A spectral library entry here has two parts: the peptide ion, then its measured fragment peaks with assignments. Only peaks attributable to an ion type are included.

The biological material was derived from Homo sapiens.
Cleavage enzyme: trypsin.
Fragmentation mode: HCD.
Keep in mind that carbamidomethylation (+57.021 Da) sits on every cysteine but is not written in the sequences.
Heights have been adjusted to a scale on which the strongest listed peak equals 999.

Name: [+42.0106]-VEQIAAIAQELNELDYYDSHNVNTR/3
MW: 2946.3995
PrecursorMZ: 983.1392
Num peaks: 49
101.070 74 immonium Q
114.091 160 a1
175.118 51 y1
243.132 109 a2
253.116 92 b2-H2O
256.164 61 internal IAA
258.108 44 internal EQ
271.128 235 b2
313.186 66 internal QIA
329.144 74 internal AQE
371.191 73 a3
381.175 44 b3-H2O
384.220 37 internal QIAA
390.210 78 y3
399.186 999 b3
484.276 35 a4
489.280 47 y4
512.269 350 b4
583.305 303 b5
603.318 121 y5
654.344 257 b6
740.375 55 y6
827.413 146 y7
926.924 83 y15^2+
942.438 126 y8
991.438 130 y16^2+
1046.454 36 y17-H2O^2+
1046.958 160 y17-NH3^2+
1055.472 119 y17^2+
1082.483 63 y18-NH3^2+
1090.990 450 y18^2+
1105.509 126 y9
1139.003 60 y19-NH3^2+
1147.529 209 y19^2+
1174.546 59 y20-NH3^2+
1183.051 268 y20^2+
1210.053 131 y21-NH3^2+
1218.567 379 y21^2+
1268.565 165 y10
1275.110 96 y22^2+
1275.615 211 y22^2+ iso1
1330.609 61 y23-NH3^2+
1339.129 38 y23^2+
1383.584 188 y11
1496.675 149 y12
1625.713 85 y13
1739.757 177 y14
1852.819 77 y15
1981.869 48 y16
Confidence: high

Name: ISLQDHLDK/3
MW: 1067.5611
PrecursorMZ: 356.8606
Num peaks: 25
101.071 99 immonium Q
110.072 80 immonium H
129.102 254 y1-H2O
130.086 279 y1-NH3
147.112 450 y1
173.128 999 a2
201.123 168 b2
242.149 16 internal LQ
251.149 46 internal HL
253.092 73 internal DH
262.138 85 y2
366.177 75 internal DHL
369.182 50 y6-H2O^2+
369.674 90 y6-NH3^2+
375.223 72 y3
378.188 38 y6^2+
381.149 46 internal QDH
434.729 70 y7^2+
478.242 70 y8^2+
481.203 28 internal DHLD
512.282 110 y4
627.309 141 y5
737.357 99 y6-H2O
738.341 194 y6-NH3
755.365 227 y6
Confidence: high

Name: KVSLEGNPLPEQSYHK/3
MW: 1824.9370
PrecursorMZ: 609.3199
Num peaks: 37
101.071 52 immonium Q
102.055 43 immonium E
110.071 130 immonium H
129.102 340 y1-H2O
130.086 74 y1-NH3
136.075 125 immonium Y
147.112 105 y1
172.071 64 internal GN
173.128 43 internal SL-CO
199.107 47 internal PE-CO
201.122 52 internal SL
211.143 20 b2-NH3
212.102 20 internal NP
227.102 61 internal PE
266.161 88 y2-H2O
283.103 16 internal EGN-H2O
284.172 95 y2
301.114 17 internal EGN
355.159 54 internal PEQ
364.699 46 b7^2+
413.224 48 b8^2+
428.283 23 b4
442.192 24 internal PEQS
444.712 97 y7^2+
447.234 17 y3
534.264 25 y4
557.322 56 b5
614.344 43 b6
662.327 23 y5
700.394 20 a7
710.372 47 b7-H2O
711.365 249 b7-NH3
728.391 999 b7
742.313 126 internal PEQSYH
870.398 52 y7-H2O
888.417 758 y7
938.526 44 b9
Confidence: high